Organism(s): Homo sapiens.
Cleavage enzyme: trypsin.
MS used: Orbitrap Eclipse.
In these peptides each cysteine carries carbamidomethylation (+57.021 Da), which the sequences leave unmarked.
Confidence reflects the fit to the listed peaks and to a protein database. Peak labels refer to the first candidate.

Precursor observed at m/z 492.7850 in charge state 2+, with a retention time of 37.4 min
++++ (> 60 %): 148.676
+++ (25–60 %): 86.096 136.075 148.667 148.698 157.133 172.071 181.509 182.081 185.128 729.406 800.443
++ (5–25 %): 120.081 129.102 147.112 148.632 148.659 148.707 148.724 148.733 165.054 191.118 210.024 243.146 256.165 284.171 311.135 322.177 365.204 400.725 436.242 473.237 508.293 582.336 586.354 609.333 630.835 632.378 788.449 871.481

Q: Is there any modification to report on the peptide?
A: No reportable modification.

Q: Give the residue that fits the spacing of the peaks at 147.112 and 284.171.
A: The spacing of 137.059 matches histidine (H), whose residue mass is 137.059.

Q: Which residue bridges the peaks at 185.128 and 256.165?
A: They sit 71.037 apart, and that matches alanine (A) (residue mass 71.037).

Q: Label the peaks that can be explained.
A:
  147.11 y1
  284.17 y2
  582.34 y5
  729.41 y6
  365.20 y6 2+
  800.44 y7
  400.73 y7 2+
  871.48 y8
  436.24 y8 2+
  185.13 b2
  256.17 b3
  129.10 y1-H2O
  508.29 y4-NH3
  157.13 a2
  86.10 imm(L/I)
  120.08 imm(F)

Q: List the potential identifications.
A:
#1 LAAFGQLHK	almost certain, 99%